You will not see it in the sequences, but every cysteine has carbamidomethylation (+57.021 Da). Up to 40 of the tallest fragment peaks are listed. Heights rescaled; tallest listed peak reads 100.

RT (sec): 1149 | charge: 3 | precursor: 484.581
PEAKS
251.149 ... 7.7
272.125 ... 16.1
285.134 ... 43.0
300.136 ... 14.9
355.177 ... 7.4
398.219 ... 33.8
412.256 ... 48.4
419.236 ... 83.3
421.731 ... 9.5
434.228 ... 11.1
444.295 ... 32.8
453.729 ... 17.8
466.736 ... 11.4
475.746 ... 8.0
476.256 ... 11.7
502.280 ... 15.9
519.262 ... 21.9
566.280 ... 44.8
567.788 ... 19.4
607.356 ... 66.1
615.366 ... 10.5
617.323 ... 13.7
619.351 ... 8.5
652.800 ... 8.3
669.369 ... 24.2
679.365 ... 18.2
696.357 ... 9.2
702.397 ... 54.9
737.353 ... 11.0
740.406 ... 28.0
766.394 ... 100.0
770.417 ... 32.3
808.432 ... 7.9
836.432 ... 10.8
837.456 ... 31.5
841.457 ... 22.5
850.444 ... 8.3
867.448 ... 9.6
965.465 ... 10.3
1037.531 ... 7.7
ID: FHLPQREEPVEA (90%)
PTMs: none
Elemental formula: C65H98N18O20
Explained intensity: 14%
Cleavages seen: 5 of 11
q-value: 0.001
Protein's organism: Myxococcus xanthus
Observed mass: 1450.721 Da
Peak identities: 285.134 -> b2, 398.219 -> b3, 519.262 -> b8^2+, 567.788 -> b9^2+, 617.323 -> b10^2+
Probable co-eluting peptide: TTSIM[+15.9949]LMR, 2+, precursor 484.75. Ions: 566.280 -> y4, 679.365 -> y5, 766.394 -> y6, 867.448 -> y7

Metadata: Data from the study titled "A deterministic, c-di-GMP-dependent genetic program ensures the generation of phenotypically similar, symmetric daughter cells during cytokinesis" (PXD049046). Material from Myxococcus xanthus was analysed. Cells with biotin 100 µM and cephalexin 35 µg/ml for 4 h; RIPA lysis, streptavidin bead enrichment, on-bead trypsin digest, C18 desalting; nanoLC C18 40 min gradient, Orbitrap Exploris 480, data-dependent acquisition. Conditions of this sample: material: cells; treatment: biotin 100 µM and cephalexin 35 µg/ml; time: 4 h; medium: 1% CTT liquid medium; extract: streptavidin enrichment of biotinylated proteins, on-bead tryptic digest. Digestion protease: trypsin. Instrument: Orbitrap Exploris 480 (fragmentation by HCD).